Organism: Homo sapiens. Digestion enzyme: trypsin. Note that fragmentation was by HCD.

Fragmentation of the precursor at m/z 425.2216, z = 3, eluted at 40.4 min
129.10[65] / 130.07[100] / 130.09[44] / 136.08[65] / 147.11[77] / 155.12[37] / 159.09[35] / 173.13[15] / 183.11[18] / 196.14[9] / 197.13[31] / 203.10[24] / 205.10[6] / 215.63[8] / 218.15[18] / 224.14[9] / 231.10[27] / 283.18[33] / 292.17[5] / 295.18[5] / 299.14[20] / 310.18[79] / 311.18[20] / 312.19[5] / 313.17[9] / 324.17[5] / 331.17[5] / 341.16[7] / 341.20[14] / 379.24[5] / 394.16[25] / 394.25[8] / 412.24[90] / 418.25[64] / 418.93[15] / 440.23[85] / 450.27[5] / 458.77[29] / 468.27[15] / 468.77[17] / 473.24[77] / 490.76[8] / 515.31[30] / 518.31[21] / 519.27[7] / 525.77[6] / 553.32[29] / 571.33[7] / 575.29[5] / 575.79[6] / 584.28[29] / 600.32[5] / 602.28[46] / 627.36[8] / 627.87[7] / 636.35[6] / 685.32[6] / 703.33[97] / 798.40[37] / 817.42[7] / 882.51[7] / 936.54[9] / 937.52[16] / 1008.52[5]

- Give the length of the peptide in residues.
  Peptide length = 10 residues.

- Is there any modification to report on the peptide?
  None.

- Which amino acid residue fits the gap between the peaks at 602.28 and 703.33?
  Gap 101.05: threonine (T), residue mass 101.05.

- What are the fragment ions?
  147.11 y1 +K
310.18 y2 +Y
473.24 y3 +Y
602.28 y4 +E
703.33 y5 +T
571.33 b5
129.10 y1-H2O
130.09 y1-NH3
292.17 y2-H2O
584.28 y4-H2O
685.32 y5-H2O
798.40 y6-H2O
341.16 b3-H2O
440.23 b4-H2O
553.32 b5-H2O
331.17 a3
203.10 int(TE-CO)
231.10 int(TE)
394.16 int(TEY)
136.08 immonium Y
159.09 immonium W

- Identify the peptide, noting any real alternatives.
  AWTVLTEYYK
Est. probability: 99%

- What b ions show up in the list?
  b5.

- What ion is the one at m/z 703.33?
  m/z 703.33 is assigned as y5, that is, the last 5 residues (TEYYK), charge 1+.

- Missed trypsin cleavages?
  Count: 0.

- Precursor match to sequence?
  With a calculated m/z of 425.2203, the error comes to +3.1 ppm.